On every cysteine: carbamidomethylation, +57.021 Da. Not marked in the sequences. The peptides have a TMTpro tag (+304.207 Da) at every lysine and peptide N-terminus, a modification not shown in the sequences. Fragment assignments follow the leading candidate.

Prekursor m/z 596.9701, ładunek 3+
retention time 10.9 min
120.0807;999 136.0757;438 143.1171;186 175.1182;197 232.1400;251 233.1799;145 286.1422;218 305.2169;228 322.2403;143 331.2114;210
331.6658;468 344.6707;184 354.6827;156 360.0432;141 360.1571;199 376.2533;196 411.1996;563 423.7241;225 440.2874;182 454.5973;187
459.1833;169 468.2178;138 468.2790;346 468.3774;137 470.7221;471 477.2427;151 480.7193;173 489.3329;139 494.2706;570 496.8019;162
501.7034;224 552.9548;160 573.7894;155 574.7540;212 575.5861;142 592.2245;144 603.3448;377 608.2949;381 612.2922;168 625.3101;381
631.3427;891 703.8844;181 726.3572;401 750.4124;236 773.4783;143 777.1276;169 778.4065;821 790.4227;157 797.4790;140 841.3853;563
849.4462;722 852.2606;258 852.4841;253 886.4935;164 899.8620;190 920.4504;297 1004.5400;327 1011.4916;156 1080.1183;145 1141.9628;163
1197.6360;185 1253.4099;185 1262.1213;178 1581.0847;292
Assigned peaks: 120.0807 Imm-F; 136.0757 Imm-Y; 175.1182 y1; 232.1400 y2; 331.2114 y3; 354.6827 y6-H2O^2; 440.2874 a1; 468.2790 b1; 477.2427 y4-NH3; 494.2706 y4; 603.3448 a2; 625.3101 y5; 631.3427 b2; 726.3572 y6; 750.4124 a3; 778.4065 b3; 841.3853 y7; 849.4462 b4; 1011.4916 y9
Proposed peptide: YYFAVDTMYVGR
Chance of being right: 99%
Modifications: only the fixed ones | Formula: C78[13C]7H122N16[15N]2O22S | Theoretical neutral mass: 1787.8877 Da | Error: +0.4 ppm | Explained intensity: 46% | Protein: Protein YIF1B (YIF1B, Q5BJH7) | Residues: 111-122 | Order taken from the database: none

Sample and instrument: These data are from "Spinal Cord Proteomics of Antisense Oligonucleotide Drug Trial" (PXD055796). Sample origin: Homo sapiens. Recorded for this sample: run type: fraction series; material: spinal cord tissue; extract: high-pH reversed-phase peptide fraction; fraction: 06. Peptides were produced with trypsin as the protease. Data were collected with HCD fragmentation on Orbitrap Astral.